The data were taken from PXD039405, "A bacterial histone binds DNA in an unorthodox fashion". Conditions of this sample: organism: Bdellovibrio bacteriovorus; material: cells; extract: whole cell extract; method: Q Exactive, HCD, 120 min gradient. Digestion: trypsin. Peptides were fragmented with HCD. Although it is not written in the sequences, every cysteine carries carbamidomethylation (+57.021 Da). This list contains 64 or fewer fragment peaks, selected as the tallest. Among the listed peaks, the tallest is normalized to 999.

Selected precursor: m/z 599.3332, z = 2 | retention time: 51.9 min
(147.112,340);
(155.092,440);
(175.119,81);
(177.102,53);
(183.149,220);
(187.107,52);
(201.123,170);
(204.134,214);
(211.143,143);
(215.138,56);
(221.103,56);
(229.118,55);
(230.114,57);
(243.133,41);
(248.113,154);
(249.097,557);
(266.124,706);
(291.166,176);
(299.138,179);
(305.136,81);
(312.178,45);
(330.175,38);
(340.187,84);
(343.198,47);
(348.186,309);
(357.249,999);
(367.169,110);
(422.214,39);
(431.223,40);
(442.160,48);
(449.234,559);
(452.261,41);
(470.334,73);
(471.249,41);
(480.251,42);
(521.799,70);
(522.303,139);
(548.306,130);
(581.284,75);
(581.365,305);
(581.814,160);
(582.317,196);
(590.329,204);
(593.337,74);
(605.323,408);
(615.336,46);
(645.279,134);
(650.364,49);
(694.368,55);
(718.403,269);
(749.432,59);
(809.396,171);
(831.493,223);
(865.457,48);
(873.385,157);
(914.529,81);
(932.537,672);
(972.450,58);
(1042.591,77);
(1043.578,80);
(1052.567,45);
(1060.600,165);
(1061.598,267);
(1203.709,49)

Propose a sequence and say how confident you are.
HQTLLGVTGSGK
Posterior probability: 99%

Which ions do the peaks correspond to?
y1 at 147.112; y2-NH3 at 187.107; int. VT at 201.123; y2 at 204.134; int. TL at 215.138; int. QT at 230.114; b2-H2O at 248.113; b2-NH3 at 249.097; b2 at 266.124; y3 at 291.166; y4-H2O at 330.175; int. QTL at 343.198; y4 at 348.186; b3 at 367.169; y5-H2O at 431.223; y5 at 449.234; a4 at 452.261; b4 at 480.251; y11-H2O++ at 521.799; y6 at 548.306; p-H2O++ at 590.329; b5 at 593.337; y7 at 605.323; b6 at 650.364; y8 at 718.403; b7 at 749.432; y9 at 831.493; y10-H2O at 914.529; y10 at 932.537; y11-H2O at 1042.591; y11-NH3 at 1043.578; y11 at 1060.600

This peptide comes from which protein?
UvrABC system protein B (uvrB, P0A8F9, Escherichia coli), residues 34 to 45; number of other genes with the same peptide: 1.